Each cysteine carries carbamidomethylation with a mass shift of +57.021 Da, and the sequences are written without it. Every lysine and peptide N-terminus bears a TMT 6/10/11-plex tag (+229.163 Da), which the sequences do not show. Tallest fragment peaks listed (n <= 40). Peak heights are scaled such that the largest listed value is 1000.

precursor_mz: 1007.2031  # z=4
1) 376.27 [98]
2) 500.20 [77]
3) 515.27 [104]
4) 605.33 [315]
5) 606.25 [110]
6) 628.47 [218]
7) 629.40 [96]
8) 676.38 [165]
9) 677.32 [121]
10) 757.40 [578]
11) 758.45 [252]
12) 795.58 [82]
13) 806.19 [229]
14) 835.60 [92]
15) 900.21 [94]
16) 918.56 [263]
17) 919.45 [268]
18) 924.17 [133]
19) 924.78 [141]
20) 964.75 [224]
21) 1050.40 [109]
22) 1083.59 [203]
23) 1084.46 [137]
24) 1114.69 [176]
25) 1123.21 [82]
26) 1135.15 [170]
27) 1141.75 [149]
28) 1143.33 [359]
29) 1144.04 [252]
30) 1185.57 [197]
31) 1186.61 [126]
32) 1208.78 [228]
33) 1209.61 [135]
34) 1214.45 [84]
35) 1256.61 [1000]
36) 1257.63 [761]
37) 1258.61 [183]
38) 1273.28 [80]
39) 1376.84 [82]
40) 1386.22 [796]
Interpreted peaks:
- 376.27: y_1
- 515.27: b_3
- 605.33: y_3
- 606.25: y_3 isotope
- 628.47: b_4
- 629.40: b_4 isotope
- 676.38: y_4
- 757.40: b_5
- 758.45: b_5 isotope
- 835.60: y_12++
- 900.21: y_13++ or b_15++
- 919.45: y_6
- 1050.40: y_7
- 1114.69: y_17++ or b_19++
- 1143.33: y_18++
- 1185.57: b_9
- 1186.61: b_9 isotope
- 1208.78: y_19++
- 1256.61: b_10
- 1257.63: b_10 isotope
- 1273.28: y_20++
Putative peptide: EGVIEPDTDAPQEMGDENAEITEEM[+15.9949]MDQANDK (about even, 45%); else EGVIEPDTDAPQEM[+15.9949]GDENAEITEEMMDQANDK (about even, 40%); else EGVIEPDTDAPQEMGDENAEITEEMM[+15.9949]DQANDK (less likely, 15%)
Precursor neutral mass: 4024.783 Da

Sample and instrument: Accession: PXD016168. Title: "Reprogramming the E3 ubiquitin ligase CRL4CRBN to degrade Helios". Material from Homo sapiens was analysed. Sample conditions: run type: fraction series; strain: Jurkat; material: cells; health: T-cell acute lymphoblastic leukemia cell line; time: 4 hours; tmt channels: vehicle (DMSO) x3, ALV1 1 µM, ALV2 1 µM; fraction: 1. Digestion protease: trypsin. Fragmentation: CID; instrument: Orbitrap Fusion Lumos. Fragment m/z values are accurate only to about 0.5.